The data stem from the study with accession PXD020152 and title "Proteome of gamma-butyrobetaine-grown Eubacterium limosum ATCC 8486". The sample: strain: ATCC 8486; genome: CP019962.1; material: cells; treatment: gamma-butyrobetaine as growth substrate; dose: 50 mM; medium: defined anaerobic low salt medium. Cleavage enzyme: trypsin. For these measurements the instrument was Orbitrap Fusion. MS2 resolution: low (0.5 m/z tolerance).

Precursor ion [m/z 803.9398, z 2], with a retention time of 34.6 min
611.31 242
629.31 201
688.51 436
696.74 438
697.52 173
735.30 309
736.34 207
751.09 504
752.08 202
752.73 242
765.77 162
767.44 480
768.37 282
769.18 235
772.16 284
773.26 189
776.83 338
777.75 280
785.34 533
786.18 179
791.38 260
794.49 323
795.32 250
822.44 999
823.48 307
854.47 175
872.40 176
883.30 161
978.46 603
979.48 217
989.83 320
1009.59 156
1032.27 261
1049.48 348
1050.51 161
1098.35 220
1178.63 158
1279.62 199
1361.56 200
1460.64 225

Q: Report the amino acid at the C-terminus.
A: Lysine, symbol K.

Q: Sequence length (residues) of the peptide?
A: It has 15 residues.

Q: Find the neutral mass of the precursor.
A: Evaluating 2 × (m/z − 1.00728) gives 1605.865 Da.

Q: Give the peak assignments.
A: 735.30 (y6), 822.44 (y7 +S), 978.46 (y9 +GV), 1049.48 (y10 +A), 1178.63 (y11 +E), 1279.62 (y12 +T), 696.74 (y13(2+) +L), 629.31 (b6), 785.34 (b8 +GV), 872.40 (b9 +S), 1361.56 (b13), 1460.64 (b14 +V), 611.31 (b6-18), 767.44 (b8-18), 854.47 (b9-18), 794.49 (parent-18(2+)), 768.37 (b8-18 isotope), 786.18 (b8 isotope), 823.48 (y7 isotope), 979.48 (y9 isotope), 1050.51 (y10 isotope)

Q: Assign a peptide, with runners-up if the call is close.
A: TILTEAGVSFENVVK (confident)